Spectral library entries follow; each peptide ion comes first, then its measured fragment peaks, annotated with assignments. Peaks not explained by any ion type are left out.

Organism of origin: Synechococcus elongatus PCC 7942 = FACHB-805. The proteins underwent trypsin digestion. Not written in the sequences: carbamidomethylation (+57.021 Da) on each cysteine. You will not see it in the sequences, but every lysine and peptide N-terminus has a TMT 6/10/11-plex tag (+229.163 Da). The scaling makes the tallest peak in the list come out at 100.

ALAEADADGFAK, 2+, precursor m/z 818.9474
• [230.170:100] <intact tag>
• [301.207:36] <b1>
• [651.402:27] <y4>
• [414.292:24] <b2>
• [376.276:23] <y1>
• [614.371:18] <b4>
• [800.435:17] <b6>
• [273.212:16] <a1>
• [485.329:15] <b3>
• [447.313:15] <y2>
• [986.499:14] <b8>
• [837.467:10] <y6>
• [120.081:8] <immonium F>
• [386.296:7] <a2>
• [1023.527:7] <y8>
• [1224.605:6] <y10+i>
• [685.405:5] <b5>
• [1043.515:5] <b9>
• [1223.603:4] <y10>
• [766.426:4] <y5>
• [586.374:4] <a4>
• [1191.587:4] <b10+i>
• [457.334:4] <a3>
• [1337.702:3] <y11+i>
• [1152.568:3] <y9>
• [953.494:3] <y7+i>
• [594.379:3] <y3>
• [952.488:3] <y7>
• [1336.690:3] <y11>
• [1190.585:3] <b10>
• [258.108:2] <int ADA>
Probability correct: 0.99

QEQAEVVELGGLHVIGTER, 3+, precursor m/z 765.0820
• [815.410:100] <b5>
• [914.478:60] <b6>
• [1038.570:49] <y10>
• [110.072:42] <immonium H>
• [575.315:40] <y5>
• [674.383:33] <y6>
• [686.367:31] <b4>
• [615.330:29] <b3>
• [811.442:27] <y7>
• [175.119:24] <y1>
• [1142.590:23] <b8>
• [1151.654:23] <y11>
• [1013.547:21] <b7>
• [1280.697:20] <y12>
• [462.231:19] <y4>
• [230.170:16] <intact tag>
• [487.272:14] <b2>
• [406.225:13] <y7^2>
• [308.169:13] <int GLH>
• [981.549:12] <y9>
• [1379.766:10] <y13>
• [358.229:10] <b1>
• [209.140:10] <int HV-28>
• [229.118:9] <int EV>
• [237.135:9] <int HV>
• [787.415:9] <a5>
• [1369.718:8] <b11>
• [886.483:7] <a6>
• [201.087:7] <int AE>
• [365.193:7] <int GGLH>
• [1482.800:6] <b12>
• [519.789:5] <y10^2>
• [810.435:5] <b13^2>
• [350.219:4] <int LHV>
• [924.527:4] <y8>
• [251.151:4] <int LH>
• [201.124:4] <int EV-28>
• [658.371:4] <a4>
• [1262.686:4] <y12-18>
• [1255.672:4] <b9>
• [330.234:4] <a1>
• [228.135:3] <int LGG>
• [1478.838:3] <y14>
• [445.203:3] <y4-17>
• [199.144:3] <int VV>
• [304.161:3] <y2>
• [558.289:3] <y5-17>
• [587.335:3] <a3>
• [300.156:3] <int AEV>
• [794.415:3] <y7-17>
• [171.150:3] <int VV-28>
• [1021.545:3] <y10-17>
• [112.088:3] <immonium R-17>
• [158.092:2] <y1-17>
• [1312.691:2] <b10>
• [328.187:2] <int EVV>
• [1454.806:2] <a12>
• [171.113:2] <int LG>
• [287.135:2] <y2-17>
• [631.848:2] <y12-18^2>
• [995.542:2] <b17^2>
• [1020.561:2] <y10-18>
• [690.383:2] <y13^2>
• [491.277:2] <y9^2>
• [223.155:2] <int LH-28>
• [798.384:2] <b5-17>
• [897.456:2] <b6-17>
• [405.209:2] <y3>
• [459.276:2] <a2>
Probability correct: 0.99